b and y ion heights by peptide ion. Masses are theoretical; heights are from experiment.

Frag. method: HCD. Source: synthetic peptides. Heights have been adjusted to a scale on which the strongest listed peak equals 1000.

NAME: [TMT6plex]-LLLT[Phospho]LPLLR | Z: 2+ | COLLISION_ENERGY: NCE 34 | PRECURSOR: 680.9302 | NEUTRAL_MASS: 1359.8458
         m/z            I          Ion
--------------------------------------
     175.119         1000           y1
     288.203           80           y2
     343.254          760           b1
     456.338          480           b2
     498.340          550           y4
     569.422          280           b3
     611.424          550           y5
     905.522           30           y7

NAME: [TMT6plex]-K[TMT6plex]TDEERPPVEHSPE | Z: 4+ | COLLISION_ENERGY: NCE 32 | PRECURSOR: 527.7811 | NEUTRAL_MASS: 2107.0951
         m/z            I          Ion
--------------------------------------
     148.060           30           y1
     245.113         1000           y2
     294.218           10         b1^2
     332.145          120           y3
     402.255          100         b3^2
     406.568           70         b6^3
     446.214           10         y8^2
     466.776          110         b4^2
     504.293           30         b9^3
     531.298           30         b5^2
     547.307          400        b10^3
     592.993          760        b11^3
     609.348           30         b6^2
     622.004          880        b12^3
     755.935           10         b9^2
     820.456          140        b10^2
     891.421           10           y8

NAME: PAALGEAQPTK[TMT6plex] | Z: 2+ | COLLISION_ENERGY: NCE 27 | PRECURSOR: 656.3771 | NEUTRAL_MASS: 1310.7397
         m/z            I          Ion
--------------------------------------
     169.097           40           b2
     240.134          260           b3
     353.218          130           b4
     376.276          100           y1
     477.323           40           y2
     536.814           50         y8^2
     539.282          160           b6
     572.332           30         y9^2
     574.376         1000           y3
     610.320          160           b7
     702.435          200           y4
     738.378          340           b8
     773.472          220           y5
     902.514           80           y6
     959.536          240           y7
    1072.620           40           y8
    1143.657           30           y9

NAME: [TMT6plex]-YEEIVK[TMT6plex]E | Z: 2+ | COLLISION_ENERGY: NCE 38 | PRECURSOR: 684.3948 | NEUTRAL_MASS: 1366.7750
         m/z            I          Ion
--------------------------------------
     393.234          510           b1
     505.318          780           y2
     522.276          540           b2
     604.387          600           y3
     610.868          420         b6^2
     651.319         1000           b3
     717.471          340           y4
     764.403          900           b4
     846.513          330           y5
     863.471          570           b5
     975.556          350           y6

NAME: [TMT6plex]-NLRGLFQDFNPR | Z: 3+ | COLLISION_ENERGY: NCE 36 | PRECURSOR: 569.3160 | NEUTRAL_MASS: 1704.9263
         m/z            I          Ion
--------------------------------------
     175.119          110           y1
     272.172          170           y2
     307.203          100         b3^2
     335.714           30         b4^2
     344.213           70           b1
     386.215           50           y3
     392.256           30         b5^2
     457.297           60           b2
     462.222           10         y7^2
     465.790           60         b6^2
     529.819           90         b7^2
     533.283          570           y4
     587.333         1000         b8^2
     648.310          200           y5
     660.867          160         b9^2
     681.867           30        y11^2
     717.888          410        b10^2
     923.437          140           y7
     930.572           10           b6
    1036.521           30           y8
    1093.542          110           y9
    1173.658           30           b8

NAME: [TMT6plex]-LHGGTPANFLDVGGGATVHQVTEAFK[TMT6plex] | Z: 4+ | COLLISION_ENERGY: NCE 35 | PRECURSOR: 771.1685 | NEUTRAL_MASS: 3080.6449
         m/z            I          Ion
--------------------------------------
     240.660           30         b2^2
     269.171           30         b3^2
     297.682           40         b4^2
     343.254          190           b1
     348.206          230         b5^2
     376.276          510           y1
     396.732           30         b6^2
     432.250          340         b7^2
     480.313          110           b2
     489.272         1000         b8^2
     523.344          240           y2
     537.335           60           b3
     562.806          570         b9^2
     577.319           50        y15^3
     594.381          330           y3
     594.832          250         y8^2
     619.348           50        b10^2
     644.367           50         y9^2
     676.862          320        b11^2
     695.404          770           b5
     723.424          180           y4
     730.409           50        y11^2
     758.920           50        y12^2
     787.430          120        y13^2
     811.928          100        b15^2
     815.941          360        y14^2
     824.472          470           y5
     863.494          220           b7
     865.475          210        y15^2
     922.989          320        y16^2
     923.540          560           y6
     977.537          250           b8
     979.531          160        y17^2
    1051.599          400           y7
    1124.605           70           b9
    1188.657          320           y8
    1287.726           70           y9
    1352.716           50          b11

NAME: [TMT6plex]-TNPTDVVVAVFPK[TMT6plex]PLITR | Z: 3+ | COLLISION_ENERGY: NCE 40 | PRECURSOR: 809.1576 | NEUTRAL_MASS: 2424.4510
         m/z            I          Ion
--------------------------------------
     175.119          230           y1
     276.167           60           y2
     331.218          240           b1
     389.251           40           y3
     445.261          570           b2
     502.335           10           y4
     527.353          280         y7^2
     542.314           20           b3
     599.388          210           y5
     600.887          170         y8^2
     643.361           60           b4
     650.421           30         y9^2
     685.940           50        y10^2
     735.474           40        y11^2
     758.388         1000           b5
     785.008           10        y12^2
     834.542           20        y13^2
     857.457          490           b6
     956.525          270           b7
    1053.698          350           y7
    1055.593           70           b8
    1126.631           70           b9
    1200.767          150           y8
    1225.699           20          b10
    1299.835           60           y9
    1370.872           80          y10
    1469.941           40          y11

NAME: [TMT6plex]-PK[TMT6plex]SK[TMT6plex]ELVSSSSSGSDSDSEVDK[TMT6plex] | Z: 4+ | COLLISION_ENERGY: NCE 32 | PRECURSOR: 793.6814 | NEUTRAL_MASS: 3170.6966
         m/z            I          Ion
--------------------------------------
     246.155           10         y2^2
     295.689           30         y3^2
     342.744           10         b2^2
     376.276          460           y1
     457.637           10         b6^3
     490.660           40         b7^3
     491.303         1000           y2
     548.682           30         b9^3
     564.889           10         b4^2
     577.692           40        b10^3
     590.371          760           y3
     606.703           70        b11^3
     629.410           30         b5^2
     635.714           70        b12^3
     654.721          140        b13^3
     683.731          100        b14^3
     685.952           70         b6^2
     719.414          210           y4
     722.074          630        b15^3
     735.487          140         b7^2
     751.084          230        b16^3
     806.446          350           y5
     818.437          290        b18^3
     822.519           50         b9^2
     861.452          310        b19^3
     866.035           80        b10^2
     894.474           50        b20^3
     909.551           90        b11^2
     921.473          120           y6
     932.817           20        b21^3
     953.067          100        b12^2
     981.577           90        b13^2
    1008.505           70           y7
    1025.093          110        b14^2
    1082.607          140        b15^2
    1123.532           30           y8
    1126.123           50        b16^2
    1183.636          110        b17^2
    1227.152           20        b18^2
    1291.674           60        b19^2

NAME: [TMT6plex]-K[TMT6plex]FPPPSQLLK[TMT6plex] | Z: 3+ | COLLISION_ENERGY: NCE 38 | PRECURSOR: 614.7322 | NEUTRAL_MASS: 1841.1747
         m/z            I          Ion
--------------------------------------
     294.218          230         b1^2
     367.752         1000         b2^2
     376.276          440           y1
     416.278          560         b3^2
     457.797           40         y6^2
     464.805           70         b4^2
     489.360          350           y2
     506.324          350         y7^2
     554.850          230         y8^2
     556.847          120         b6^2
     587.428          270           b1
     602.444          200           y3
     620.876          270         b7^2
     677.418          100         b8^2
     730.502           70           y4
     733.960           30         b9^2
     734.497          220           b2
     817.534          120           y5
     831.549           10           b3
     914.587          240           y6
    1011.640          200           y7
    1108.693           90           y8
    1112.687           10           b6
    1240.745           10           b7
    1255.761           10           y9

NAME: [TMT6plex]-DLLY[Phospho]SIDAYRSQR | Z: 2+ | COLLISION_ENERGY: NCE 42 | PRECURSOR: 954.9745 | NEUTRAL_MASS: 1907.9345
         m/z            I          Ion
--------------------------------------
     175.119          200           y1
     303.178           60           y2
     345.197         1000           b1
     390.210          150           y3
     390.709           60         y6^2
     458.281          440           b2
     546.311           10           y4
     571.365          290           b3
     780.411          110           y6
     814.395           80           b4
     895.438           10           y7
     901.427           40           b5
    1129.538           60           b7
    1200.575           10           b8

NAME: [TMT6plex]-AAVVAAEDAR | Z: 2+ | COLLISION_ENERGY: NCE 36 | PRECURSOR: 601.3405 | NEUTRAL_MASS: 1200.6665
         m/z            I          Ion
--------------------------------------
     175.119          260           y1
     246.156         1000           y2
     301.207          170           b1
     361.183          100           y3
     372.244          200           b2
     471.313          240           b3
     490.226           10           y4
     561.263           40           y5
     570.381          270           b4
     632.300           70           y6
     641.418          240           b5
     712.456          120           b6
     731.368          100           y7
     830.437           80           y8
     841.498           80           b7
     901.474          120           y9
     956.525          340           b8
    1027.562           50           b9

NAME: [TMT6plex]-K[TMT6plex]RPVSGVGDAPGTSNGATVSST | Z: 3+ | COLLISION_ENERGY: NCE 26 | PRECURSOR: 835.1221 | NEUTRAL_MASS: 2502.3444
         m/z            I          Ion
--------------------------------------
     207.098          151           y2
     294.130          151           y3
     393.198           76           y4
     494.246           94           y5
     591.890           76         b7^2
     677.914          660         b9^2
     713.433         1000        b10^2
     761.959           38        b11^2
     790.470          132        b12^2
     840.994          283        b13^2
     884.510          208        b14^2
     941.531          264        b15^2
     970.042          151        b16^2
    1005.560          698        b17^2
    1056.084          528        b18^2
    1078.501          151          y12
    1105.618          453        b19^2
    1149.134          264        b20^2
    1354.821           38           b9

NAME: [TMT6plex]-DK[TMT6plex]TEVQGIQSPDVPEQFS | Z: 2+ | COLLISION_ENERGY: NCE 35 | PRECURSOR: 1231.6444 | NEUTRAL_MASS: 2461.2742
         m/z            I          Ion
--------------------------------------
     106.050           70           y1
     253.118           90           y2
     345.197          190           b1
     381.177          170           y3
     510.219           40           y4
     607.272          930           y5
     702.455          120           b2
     706.341           60           y6
     729.422          820         b9^2
     772.938          540        b10^2
     803.503           90           b3
     878.978         1000        b12^2
     918.420           70           y8
     928.512          220        b13^2
     932.545          340           b4
    1005.452           30           y9
    1031.614          270           b5
    1041.560           40        b15^2
    1105.589           20        b16^2
    1159.672          280           b6
    1216.694          360           b7
    1329.778          350           b8
    1457.836          300           b9
    1544.868          180          b10
    1756.948          320          b12
    1856.017           80          b13

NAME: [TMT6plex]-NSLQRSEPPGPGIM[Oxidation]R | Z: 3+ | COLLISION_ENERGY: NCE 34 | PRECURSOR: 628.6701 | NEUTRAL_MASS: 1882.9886
         m/z            I          Ion
--------------------------------------
     175.119          190           y1
     344.213           40           b1
     372.197           30         y7^2
     414.748          130         b5^2
     420.723           90         y8^2
     431.245           30           b2
     458.264           80         b6^2
     522.785         1000         b7^2
     544.329           70           b3
     571.312           80         b8^2
     589.313          110           y5
     619.838           40         b9^2
     646.334           20           y6
     648.349          110        b10^2
     672.388           50           b4
     725.386          140        b12^2
     743.387           40           y7
     781.928           90        b13^2
     840.440          180           y8
     855.446           30        b14^2
    1044.564           20           b7